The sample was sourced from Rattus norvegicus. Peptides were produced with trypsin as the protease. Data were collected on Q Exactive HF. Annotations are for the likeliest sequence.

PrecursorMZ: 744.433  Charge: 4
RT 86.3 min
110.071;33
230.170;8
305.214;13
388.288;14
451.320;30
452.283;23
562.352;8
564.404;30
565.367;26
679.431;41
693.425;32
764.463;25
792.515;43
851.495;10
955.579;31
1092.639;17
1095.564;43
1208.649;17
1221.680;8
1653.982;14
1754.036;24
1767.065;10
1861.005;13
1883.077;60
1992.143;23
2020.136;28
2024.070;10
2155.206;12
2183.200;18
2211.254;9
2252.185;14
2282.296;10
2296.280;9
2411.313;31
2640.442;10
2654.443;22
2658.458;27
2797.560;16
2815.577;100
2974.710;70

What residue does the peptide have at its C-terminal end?
The residue is lysine (K).

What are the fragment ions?
451.320: y1
564.404: y2
679.431: y3
792.515: y4
955.579: y5
1092.639: y6
1221.680: y7
1653.982: y8
1767.065: y9
2211.254: y13
2282.296: y14
452.283: b1
565.367: b2
693.425: b3
764.463: b4
851.495: b5
1095.564: b7
1208.649: b8
1754.036: b10
1883.077: b11
2020.136: b12
2183.200: b13
2296.280: b14
2411.313: b15
1992.143: a12
2155.206: a13
2974.710: p
562.352: internal K(+304.21)E
110.071: immonium H
305.214: intact tag

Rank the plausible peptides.
(+304.21)-FIQASEDLLK(+304.21)EHYIDLK(+304.21) - high

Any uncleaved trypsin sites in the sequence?
1 missed, following K10.

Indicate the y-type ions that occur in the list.
y1, y2, y3, y4, y5, y6, y7, y8, y9, y13 and y14.

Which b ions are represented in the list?
b1, b2, b3, b4, b5, b7, b8, b10, b11, b12, b13, b14 and b15.

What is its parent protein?
Nucleoside diphosphate kinase A (Nme1, Q05982), residues 40 to 56.